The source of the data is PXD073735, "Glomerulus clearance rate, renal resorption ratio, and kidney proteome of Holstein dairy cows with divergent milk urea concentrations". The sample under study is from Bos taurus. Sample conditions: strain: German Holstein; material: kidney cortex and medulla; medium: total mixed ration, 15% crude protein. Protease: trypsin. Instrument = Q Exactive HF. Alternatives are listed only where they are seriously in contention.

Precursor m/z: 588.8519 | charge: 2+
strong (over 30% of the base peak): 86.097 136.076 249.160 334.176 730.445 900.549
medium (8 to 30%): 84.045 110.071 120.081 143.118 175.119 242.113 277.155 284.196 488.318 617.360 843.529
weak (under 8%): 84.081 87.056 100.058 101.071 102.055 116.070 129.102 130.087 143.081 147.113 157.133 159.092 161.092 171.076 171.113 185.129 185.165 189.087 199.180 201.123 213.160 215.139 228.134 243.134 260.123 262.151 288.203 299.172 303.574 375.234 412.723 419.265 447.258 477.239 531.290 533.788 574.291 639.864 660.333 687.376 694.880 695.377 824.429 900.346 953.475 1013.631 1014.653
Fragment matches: 136.076 (immonium Y) | 249.160 (a2) | 900.549 (y8) | 86.097 (immonium L/I) | 730.445 (y6) | 334.176 (b3) | 277.155 (b2) | 617.360 (y5) | 175.119 (y1) | 488.318 (y4) | 143.118 (LG-CO internal) | 284.196 (LGL internal) | 843.529 (y7) | 84.045 (immonium E-H2O) | 419.265 (a4) | 375.234 (y3) | 171.113 (LG internal) | 1013.631 (y9) | 201.123 (LS internal) | 262.151 (y2) | 243.134 (LE internal) | 102.055 (immonium E) | 447.258 (b4) | 215.139 (LE-CO internal)
Match: YLGLLEILSR [0.99]
Precursor mass error: -1.8 ppm
Intensity explained: 75%
Backbone bonds with an ion: 9 of 9
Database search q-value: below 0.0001
Protein match: Solute carrier family 12 member 9 (SLC12A9, E1BLP2)
Taxon: Bos taurus
Precursor neutral mass: 1175.689 Da
Order not shown by the fragments: none